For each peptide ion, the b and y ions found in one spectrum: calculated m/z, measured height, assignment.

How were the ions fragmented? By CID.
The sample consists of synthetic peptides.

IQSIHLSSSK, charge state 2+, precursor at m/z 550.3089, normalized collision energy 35
234.145:1 <y2>,242.150:19 <b2>,261.150:1 <y5^2>,
290.166:1 <b5^2>,321.177:3 <y3>,329.182:6 <b3>,
346.708:1 <b6^2>,386.222:1 <y7^2>,390.224:1 <b7^2>,
408.209:11 <y4>,429.738:5 <y8^2>,433.740:1 <b8^2>,
442.266:2 <b4>,477.256:1 <b9^2>,493.767:17 <y9^2>,
521.293:10 <y5>,579.325:4 <b5>,658.352:20 <y6>,
692.409:7 <b6>,771.436:12 <y7>,779.441:3 <b7>,
858.468:100 <y8>,866.473:1 <b8>,953.505:2 <b9>,
986.527:3 <y9>

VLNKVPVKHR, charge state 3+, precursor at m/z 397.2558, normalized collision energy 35
175.119:9 <y1>,213.160:13 <b2>,220.640:1 <y3^2>,
228.152:1 <b4^2>,270.174:1 <y4^2>,312.178:10 <y2>,
318.701:25 <y5^2>,368.235:13 <y6^2>,375.747:7 <b7^2>,
432.282:8 <y7^2>,440.273:7 <y3>,455.298:8 <b4>,
489.304:100 <y8^2>,508.324:11 <b9^2>,539.341:2 <y4>,
545.846:28 <y9^2>,554.366:2 <b5>,636.394:16 <y5>,
735.462:4 <y6>,750.487:1 <b7>

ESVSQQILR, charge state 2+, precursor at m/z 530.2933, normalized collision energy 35
175.119:49 <y1>,217.082:5 <b2>,265.176:1 <y4^2>,
288.203:100 <y2>,316.150:5 <b3>,329.206:4 <y5^2>,
372.722:32 <y6^2>,401.287:49 <y3>,403.182:5 <b4>,
422.256:27 <y7^2>,465.772:4 <y8^2>,529.346:1 <y4>,
657.404:38 <y5>,659.299:3 <b6>,744.436:72 <y6>,
772.384:7 <b7>,843.505:14 <y7>,885.468:7 <b8>,
930.537:1 <y8>

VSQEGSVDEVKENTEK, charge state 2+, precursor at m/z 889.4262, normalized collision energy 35
276.155:1 <y2>,315.166:5 <b3>,377.203:5 <y3>,
444.209:8 <b4>,491.246:23 <y4>,501.230:5 <b5>,
546.264:2 <y9^2>,579.786:3 <b11^2>,588.262:9 <b6>,
595.799:2 <y10^2>,620.289:53 <y5>,639.315:3 <y11^2>,
644.307:1 <b12^2>,667.825:44 <y12^2>,687.331:10 <b7>,
701.328:7 <b13^2>,732.347:29 <y13^2>,748.384:84 <y6>,
796.376:64 <y14^2>,802.358:21 <b8>,839.892:90 <y15^2>,
847.452:44 <y7>,931.400:21 <b9>,976.495:64 <y8>,
1030.469:23 <b10>,1091.521:100 <y9>,1158.564:8 <b11>,
1190.590:26 <y10>,1277.622:27 <y11>,1287.606:16 <b12>,
1334.643:69 <y12>,1401.649:17 <b13>,1463.686:21 <y13>,
1502.697:8 <b14>,1631.740:10 <b15>,1678.777:1 <y15>